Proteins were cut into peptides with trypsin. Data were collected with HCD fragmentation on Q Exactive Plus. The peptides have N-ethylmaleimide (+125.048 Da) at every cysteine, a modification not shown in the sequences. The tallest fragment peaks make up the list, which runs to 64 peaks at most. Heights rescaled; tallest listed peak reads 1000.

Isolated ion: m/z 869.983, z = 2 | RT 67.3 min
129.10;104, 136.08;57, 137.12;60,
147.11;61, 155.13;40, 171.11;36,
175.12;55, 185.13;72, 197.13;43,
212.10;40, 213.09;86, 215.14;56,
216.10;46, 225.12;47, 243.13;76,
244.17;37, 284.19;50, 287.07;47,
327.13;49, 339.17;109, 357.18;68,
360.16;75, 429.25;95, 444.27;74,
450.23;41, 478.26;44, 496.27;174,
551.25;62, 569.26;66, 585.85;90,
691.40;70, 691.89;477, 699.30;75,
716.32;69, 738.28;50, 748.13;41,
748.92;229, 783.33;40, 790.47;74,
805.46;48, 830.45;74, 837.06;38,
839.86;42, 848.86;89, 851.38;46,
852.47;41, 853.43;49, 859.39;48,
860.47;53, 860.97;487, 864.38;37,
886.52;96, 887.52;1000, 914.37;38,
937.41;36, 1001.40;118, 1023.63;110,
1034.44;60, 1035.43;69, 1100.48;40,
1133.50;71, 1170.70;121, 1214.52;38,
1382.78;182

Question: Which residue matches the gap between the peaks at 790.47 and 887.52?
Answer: The step is 97.05; proline (P) has residue mass 97.05 and matches it.

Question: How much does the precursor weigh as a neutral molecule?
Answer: In daltons, 1737.951, from (m/z − 1.00728) × 2.

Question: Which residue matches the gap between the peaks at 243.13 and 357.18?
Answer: Subtraction gives 114.05, which matches the residue mass of asparagine (N) (114.04).

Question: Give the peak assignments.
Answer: 185.13 is y1 +R[+10.0083], 429.25 is y3 +PF, 790.47 is y6 +PQK[+8.0142], 887.52 is y7 +P, 444.27 is y7(2+), 1023.63 is y8 +K[+8.0142], 1170.70 is y9 +F, 585.85 is y9(2+), 1382.78 is y11 +PD, 691.89 is y11(2+), 748.92 is y12(2+) +N, 805.46 is y13(2+) +L, 243.13 is b2 +EL, 357.18 is b3 +N, 569.26 is b5 +PD, 716.32 is b6 +F, 225.12 is b2-18, 339.17 is b3-18, 551.25 is b5-18, 699.30 is b6-17, 215.14 is a2, 860.97 is precursor-18(2+), 212.10 is NP internal, 213.09 is PD internal, 284.19 is FK[+8.0142] internal, 327.13 is NPD internal, 360.16 is PDF internal, 496.27 is PDFK[+8.0142] internal

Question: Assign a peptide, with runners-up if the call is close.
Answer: ELNPDFK[+8.0142]PPQK[+8.0142]PFR[+10.0083]
Probability: 99%
Other candidates: none in contention

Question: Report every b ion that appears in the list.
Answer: b2, b3, b5 and b6.

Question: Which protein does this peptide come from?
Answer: Asparagine--tRNA ligase, cytoplasmic (AsnRS, Q9V434), residues 386 to 399.

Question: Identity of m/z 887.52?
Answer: The signal at m/z 887.52 corresponds to y7, namely the last 7 residues (PPQKPFR), charge 1+.